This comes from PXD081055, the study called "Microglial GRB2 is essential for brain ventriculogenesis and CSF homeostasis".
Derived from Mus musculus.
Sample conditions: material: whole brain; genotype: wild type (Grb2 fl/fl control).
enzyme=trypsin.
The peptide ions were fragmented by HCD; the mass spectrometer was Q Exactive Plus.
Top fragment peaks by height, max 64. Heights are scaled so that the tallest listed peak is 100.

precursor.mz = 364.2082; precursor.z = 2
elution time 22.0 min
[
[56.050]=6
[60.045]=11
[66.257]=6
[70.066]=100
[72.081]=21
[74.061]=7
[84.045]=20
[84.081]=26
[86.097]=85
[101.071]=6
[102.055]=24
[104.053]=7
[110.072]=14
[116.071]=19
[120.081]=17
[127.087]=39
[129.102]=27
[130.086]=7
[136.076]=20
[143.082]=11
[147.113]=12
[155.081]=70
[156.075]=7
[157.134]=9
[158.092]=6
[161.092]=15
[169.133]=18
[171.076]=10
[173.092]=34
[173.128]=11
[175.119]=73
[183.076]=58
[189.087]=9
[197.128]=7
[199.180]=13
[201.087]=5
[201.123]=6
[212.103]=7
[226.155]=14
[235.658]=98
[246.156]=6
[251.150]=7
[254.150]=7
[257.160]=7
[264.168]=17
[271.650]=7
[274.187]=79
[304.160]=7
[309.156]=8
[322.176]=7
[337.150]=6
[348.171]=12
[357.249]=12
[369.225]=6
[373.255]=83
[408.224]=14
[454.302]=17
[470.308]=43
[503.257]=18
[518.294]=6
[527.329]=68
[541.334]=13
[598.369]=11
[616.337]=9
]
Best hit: EAGPVVR
Reliability: firm
Next best: none close
Monoisotopic mass: 726.4024 Da
Bond coverage: 6 of 6
Measured neutral mass: 726.402 Da
Annotation:
[
[56.050]=6 ?
[60.045]=11 ?
[66.257]=6 ?
[70.066]=100 immonium P
[72.081]=21 immonium V
[74.061]=7 ?
[84.045]=20 immonium E-H2O
[84.081]=26 ?
[86.097]=85 ?
[101.071]=6 ?
[102.055]=24 a1
[104.053]=7 ?
[110.072]=14 ?
[116.071]=19 ?
[120.081]=17 ?
[127.087]=39 int GP-CO
[129.102]=27 ?
[130.086]=7 ?
[136.076]=20 ?
[143.082]=11 ?
[147.113]=12 ?
[155.081]=70 int GP
[156.075]=7 ?
[157.134]=9 ?
[158.092]=6 y1-NH3
[161.092]=15 ?
[169.133]=18 int PV-CO
[171.076]=10 ?
[173.092]=34 a2
[173.128]=11 ?
[175.119]=73 y1
[183.076]=58 b2-H2O
[189.087]=9 ?
[197.128]=7 int PV
[199.180]=13 ?
[201.087]=5 b2
[201.123]=6 ?
[212.103]=7 ?
[226.155]=14 ?
[235.658]=98 y4^2
[246.156]=6 ?
[251.150]=7 ?
[254.150]=7 int GPV
[257.160]=7 y2-NH3
[264.168]=17 y5^2
[271.650]=7 ?
[274.187]=79 y2
[304.160]=7 ?
[309.156]=8 ?
[322.176]=7 ?
[337.150]=6 b4-H2O
[348.171]=12 ?
[357.249]=12 ?
[369.225]=6 ?
[373.255]=83 y3
[408.224]=14 ?
[454.302]=17 ?
[470.308]=43 y4
[503.257]=18 ?
[518.294]=6 ?
[527.329]=68 y5
[541.334]=13 ?
[598.369]=11 y6
[616.337]=9 ?
]